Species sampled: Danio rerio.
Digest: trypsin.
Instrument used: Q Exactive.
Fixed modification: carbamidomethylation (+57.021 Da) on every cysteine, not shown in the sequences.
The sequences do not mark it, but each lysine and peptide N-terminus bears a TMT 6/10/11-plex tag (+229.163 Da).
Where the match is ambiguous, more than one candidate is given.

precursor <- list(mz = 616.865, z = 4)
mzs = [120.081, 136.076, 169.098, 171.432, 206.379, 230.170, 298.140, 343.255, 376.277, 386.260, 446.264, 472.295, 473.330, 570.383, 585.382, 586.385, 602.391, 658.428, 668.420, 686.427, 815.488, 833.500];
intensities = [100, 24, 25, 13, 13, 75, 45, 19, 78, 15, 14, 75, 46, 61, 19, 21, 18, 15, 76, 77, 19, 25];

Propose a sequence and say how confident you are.
IEITFPAEYPFKPPK
Estimated confidence: almost certain, 99%
Competing matches: none

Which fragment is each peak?
immonium F 120.081 | immonium Y 136.076 | internal PA 169.098 | whole tag 230.170 | internal PAE 298.140 | b1 343.255 | y1 376.277 | b2 472.295 | y2 473.330 | y3 570.383 | b3 585.382 | y6²⁺ 586.385 | internal PFK 602.391 | b4-H2O 668.420 | b4 686.427 | b5-H2O 815.488 | b5 833.500